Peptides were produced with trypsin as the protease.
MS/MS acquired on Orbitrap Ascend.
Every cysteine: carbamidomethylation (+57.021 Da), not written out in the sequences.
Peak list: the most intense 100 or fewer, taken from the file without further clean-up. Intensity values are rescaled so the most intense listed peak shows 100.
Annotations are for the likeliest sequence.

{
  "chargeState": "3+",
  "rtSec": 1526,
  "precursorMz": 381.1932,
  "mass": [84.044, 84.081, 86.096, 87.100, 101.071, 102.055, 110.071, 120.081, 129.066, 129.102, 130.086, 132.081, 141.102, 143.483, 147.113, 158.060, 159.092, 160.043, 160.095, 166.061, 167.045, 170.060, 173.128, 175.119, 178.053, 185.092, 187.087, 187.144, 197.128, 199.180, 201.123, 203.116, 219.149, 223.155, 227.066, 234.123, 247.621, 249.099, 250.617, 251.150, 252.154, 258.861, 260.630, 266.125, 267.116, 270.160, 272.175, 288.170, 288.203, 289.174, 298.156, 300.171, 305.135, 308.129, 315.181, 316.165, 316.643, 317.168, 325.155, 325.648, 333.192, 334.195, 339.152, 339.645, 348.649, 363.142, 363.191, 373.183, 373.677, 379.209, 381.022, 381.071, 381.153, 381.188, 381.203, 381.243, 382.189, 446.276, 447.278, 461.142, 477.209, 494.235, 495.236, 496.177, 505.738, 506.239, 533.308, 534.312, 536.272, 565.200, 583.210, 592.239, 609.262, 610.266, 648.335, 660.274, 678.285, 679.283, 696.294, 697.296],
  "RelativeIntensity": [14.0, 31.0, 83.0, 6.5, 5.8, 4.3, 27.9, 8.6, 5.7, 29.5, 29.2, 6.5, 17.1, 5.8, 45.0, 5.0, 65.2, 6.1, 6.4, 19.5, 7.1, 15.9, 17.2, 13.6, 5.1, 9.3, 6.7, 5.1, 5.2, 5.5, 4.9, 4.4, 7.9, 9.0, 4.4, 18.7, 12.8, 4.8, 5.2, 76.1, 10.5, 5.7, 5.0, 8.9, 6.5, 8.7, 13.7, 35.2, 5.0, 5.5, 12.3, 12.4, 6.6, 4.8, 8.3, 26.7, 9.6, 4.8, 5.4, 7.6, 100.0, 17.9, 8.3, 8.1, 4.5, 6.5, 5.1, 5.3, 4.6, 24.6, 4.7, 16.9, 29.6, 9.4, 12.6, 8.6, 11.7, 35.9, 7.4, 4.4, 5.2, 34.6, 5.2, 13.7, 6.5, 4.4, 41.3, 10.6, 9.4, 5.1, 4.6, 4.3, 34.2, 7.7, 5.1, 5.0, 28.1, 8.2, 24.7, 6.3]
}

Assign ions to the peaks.
84.044 -> Imm-Q-NH3, 84.081 -> Imm-K-NH3, 86.096 -> Imm-L/I, 87.100 -> Imm-L/I iso1, 101.071 -> Imm-Q, 110.071 -> Imm-H, 129.102 -> y1-H2O, 130.086 -> y1-NH3, 147.113 -> y1, 159.092 -> Imm-W, 160.095 -> Imm-W iso1, 173.128 -> int(SL-CO), 201.123 -> int(SL), 223.155 -> a2, 247.621 -> b4++, 251.150 -> b2, 252.154 -> b2 iso1, 266.125 -> int(HQ), 272.175 -> int(LW-CO), 300.171 -> int(LW), 305.135 -> b5++, 315.181 -> y2-H2O, 316.165 -> y2-NH3, 317.168 -> y2-NH3 iso1, 333.192 -> y2, 334.195 -> y2 iso1, 339.645 -> b6-H2O++, 348.649 -> b6++, 373.183 -> y6-H2O++, 379.209 -> b3, 381.153 -> int(HQD), 446.276 -> y3, 447.278 -> y3 iso1, 477.209 -> b4-NH3, 494.235 -> b4, 495.236 -> b4 iso1, 496.177 -> int(HQDD), 505.738 -> y8-H2O++, 506.239 -> y8-H2O++ iso1, 533.308 -> y4, 534.312 -> y4 iso1, 592.239 -> b5-NH3, 609.262 -> b5, 610.266 -> b5 iso1, 648.335 -> y5, 678.285 -> b6-H2O, 679.283 -> b6-H2O iso1, 696.294 -> b6, 697.296 -> b6 iso1

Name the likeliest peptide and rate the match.
IHQDDSLWK (secure)

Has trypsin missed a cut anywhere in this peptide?
There are none.

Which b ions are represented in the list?
b2, b3, b4, b5 and b6.